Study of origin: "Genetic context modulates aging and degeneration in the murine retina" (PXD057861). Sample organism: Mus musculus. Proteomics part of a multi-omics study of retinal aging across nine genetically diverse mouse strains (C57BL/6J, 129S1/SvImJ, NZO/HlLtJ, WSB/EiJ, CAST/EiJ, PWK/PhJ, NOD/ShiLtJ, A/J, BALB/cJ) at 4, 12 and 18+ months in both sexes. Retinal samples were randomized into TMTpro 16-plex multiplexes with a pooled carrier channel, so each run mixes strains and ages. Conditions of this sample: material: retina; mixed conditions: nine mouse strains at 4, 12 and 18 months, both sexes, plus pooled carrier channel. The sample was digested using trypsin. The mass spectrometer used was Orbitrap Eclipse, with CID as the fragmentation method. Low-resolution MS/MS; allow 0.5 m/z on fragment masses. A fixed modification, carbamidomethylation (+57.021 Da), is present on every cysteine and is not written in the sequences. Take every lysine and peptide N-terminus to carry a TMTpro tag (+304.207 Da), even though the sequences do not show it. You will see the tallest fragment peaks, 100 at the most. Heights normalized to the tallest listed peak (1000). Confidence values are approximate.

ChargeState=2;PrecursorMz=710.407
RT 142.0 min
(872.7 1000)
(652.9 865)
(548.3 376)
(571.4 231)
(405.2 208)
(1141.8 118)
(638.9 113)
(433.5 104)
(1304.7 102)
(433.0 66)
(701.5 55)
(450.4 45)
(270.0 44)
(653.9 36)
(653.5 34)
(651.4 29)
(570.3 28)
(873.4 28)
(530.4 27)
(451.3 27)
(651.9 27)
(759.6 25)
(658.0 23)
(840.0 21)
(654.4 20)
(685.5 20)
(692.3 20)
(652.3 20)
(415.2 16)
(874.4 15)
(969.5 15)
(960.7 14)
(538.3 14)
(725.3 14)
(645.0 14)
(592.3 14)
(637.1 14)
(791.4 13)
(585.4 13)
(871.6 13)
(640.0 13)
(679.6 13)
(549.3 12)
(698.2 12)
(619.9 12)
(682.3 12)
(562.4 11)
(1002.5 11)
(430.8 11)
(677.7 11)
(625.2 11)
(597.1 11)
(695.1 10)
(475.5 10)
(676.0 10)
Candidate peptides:
  IIDLIPDGYP (0.99)
PTMs: only the fixed ones | Chemical formula: C61[13C]7H107N11[15N]2O19 | Calculated monoisotopic mass: 1418.7982 Da | Matched intensity: 43% | Backbone bonds with an ion: 5 of 9 | Source protein: Sodium/potassium-transporting ATPase subunit beta-3 (Atp1b3, P97370) | Residues: 178-187 | Protein's organism: Mus musculus | Specificity: one end was not made by the enzyme | Residues the ladder does not order: I1-L4, D7-G8
Assignments: [(451.3, "y4"), (548.3, "y5"), (759.6, "b4"), (872.7, "b5"), (1141.8, "b8"), (1304.7, "b9"), (530.4, "y5-H2O"), (701.5, "p-H2O++"), (549.3, "y5 iso1")]